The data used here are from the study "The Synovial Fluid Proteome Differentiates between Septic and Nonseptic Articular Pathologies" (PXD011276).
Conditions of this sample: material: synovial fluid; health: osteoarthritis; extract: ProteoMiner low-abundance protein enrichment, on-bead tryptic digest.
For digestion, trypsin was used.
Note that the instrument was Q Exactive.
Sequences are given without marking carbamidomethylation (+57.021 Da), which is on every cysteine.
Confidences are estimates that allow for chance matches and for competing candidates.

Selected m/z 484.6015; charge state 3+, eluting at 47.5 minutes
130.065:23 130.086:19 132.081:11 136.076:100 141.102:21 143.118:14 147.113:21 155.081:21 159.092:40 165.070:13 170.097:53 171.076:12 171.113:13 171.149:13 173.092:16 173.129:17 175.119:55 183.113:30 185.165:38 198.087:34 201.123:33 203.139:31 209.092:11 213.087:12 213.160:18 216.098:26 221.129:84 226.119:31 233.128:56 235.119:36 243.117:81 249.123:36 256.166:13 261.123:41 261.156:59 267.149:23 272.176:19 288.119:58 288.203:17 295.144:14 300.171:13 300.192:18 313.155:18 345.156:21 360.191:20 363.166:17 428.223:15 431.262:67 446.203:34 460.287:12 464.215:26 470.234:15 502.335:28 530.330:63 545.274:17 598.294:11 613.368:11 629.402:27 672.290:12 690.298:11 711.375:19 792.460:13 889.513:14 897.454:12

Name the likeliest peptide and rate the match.
TFNTVPYVVGLNK (confidence 0.99)

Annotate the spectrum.
147.113 = y1, 261.156 = y2, 431.262 = y4, 530.330 = y5, 629.402 = y6, 792.460 = y7, 889.513 = y8, 249.123 = b2, 363.166 = b3, 464.215 = b4, 130.086 = y1-NH3, 345.156 = b3-H2O, 446.203 = b4-H2O, 545.274 = b5-H2O, 221.129 = a2, 256.166 = int. VVG, 360.191 = int. VPY, 136.076 = imm Y
Probable second peptide in the scan: EVLVLWLQGHEK (3+), giving 470.234 = y4, 598.294 = y5, 711.375 = y6, 897.454 = y7